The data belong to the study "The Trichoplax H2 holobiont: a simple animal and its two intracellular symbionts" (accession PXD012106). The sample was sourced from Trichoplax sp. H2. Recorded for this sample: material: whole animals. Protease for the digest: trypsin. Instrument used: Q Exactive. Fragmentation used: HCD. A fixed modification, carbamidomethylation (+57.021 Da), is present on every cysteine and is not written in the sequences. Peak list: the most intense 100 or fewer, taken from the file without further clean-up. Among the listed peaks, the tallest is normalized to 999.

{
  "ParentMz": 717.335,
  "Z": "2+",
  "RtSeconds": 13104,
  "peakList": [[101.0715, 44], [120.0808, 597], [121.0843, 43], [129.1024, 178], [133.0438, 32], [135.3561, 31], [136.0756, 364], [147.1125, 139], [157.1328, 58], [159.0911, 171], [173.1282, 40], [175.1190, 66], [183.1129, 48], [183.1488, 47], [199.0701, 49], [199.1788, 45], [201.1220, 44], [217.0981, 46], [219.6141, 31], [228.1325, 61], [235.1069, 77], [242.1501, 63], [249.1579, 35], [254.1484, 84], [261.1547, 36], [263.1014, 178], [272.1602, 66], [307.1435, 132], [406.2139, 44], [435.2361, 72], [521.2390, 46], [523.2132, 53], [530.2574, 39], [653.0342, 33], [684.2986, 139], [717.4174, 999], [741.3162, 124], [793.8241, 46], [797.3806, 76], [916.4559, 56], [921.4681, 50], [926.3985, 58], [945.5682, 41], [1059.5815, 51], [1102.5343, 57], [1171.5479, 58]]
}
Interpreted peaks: y1 = 147.1125, y2 = 307.1435, y3 = 406.2139, y4 = 521.2390, y5 = 684.2986, y6 = 797.3806, y10 = 1171.5479, b2 = 263.1014, y1-H2O = 129.1024, a2 = 235.1069, int. SI-CO = 173.1282, int. SI-H2O = 183.1129, int. SI = 201.1220, imm. F = 120.0808, imm. C(cam) = 133.0438, imm. Y = 136.0756, imm. F isotope = 121.0843
Candidate sequences:
#1 FDSSSIIYDVCK, probability 0.99
Mods: only the fixed ones
Chemical formula: C63H96N14O22S
Theoretical neutral mass: 1432.6544 Da
Cleavages seen: 7 of 11
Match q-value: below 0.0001
Protein match: FERM domain-containing protein (TRIADDRAFT_19795, B3RHY4)
Observed mass: 1432.655 Da
Residues whose order the peaks leave open: F1-D2, S3-I6